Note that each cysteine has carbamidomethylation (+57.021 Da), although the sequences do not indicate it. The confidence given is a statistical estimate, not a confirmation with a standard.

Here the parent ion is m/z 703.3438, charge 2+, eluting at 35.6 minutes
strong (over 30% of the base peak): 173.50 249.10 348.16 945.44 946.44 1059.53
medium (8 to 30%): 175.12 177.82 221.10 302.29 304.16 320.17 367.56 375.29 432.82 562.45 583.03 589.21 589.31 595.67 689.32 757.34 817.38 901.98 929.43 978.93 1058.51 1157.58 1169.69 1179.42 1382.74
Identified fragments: y1 +R = 175.12, y2 +E = 304.16, y5 +QQE = 689.32, y6 +Q = 817.38, y7 +Q = 945.44, y8 +L = 1058.51, y9 +V = 1157.58, b2 +[Gln->pyro-Glu]-QH = 249.10, b3 +V = 348.16, b5 +LQ = 589.31, a2 = 221.10, a3 = 320.17
Leading candidate: [Gln->pyro-Glu]-QHVLQQQQEER [99%]
Monoisotopic mass: 1404.6746 Da
Bond coverage: 7 of 10
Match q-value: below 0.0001
Protein match: Protein bassoon (Bsn, O88737)
Neutral mass: 1404.673 Da
Residues the ladder does not order: Q1-H2, Q7-E9

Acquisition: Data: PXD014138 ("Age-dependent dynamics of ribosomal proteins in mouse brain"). Sample organism: Mus musculus. The digest was prepared with trypsin. What were the spectra measured on? Orbitrap Fusion.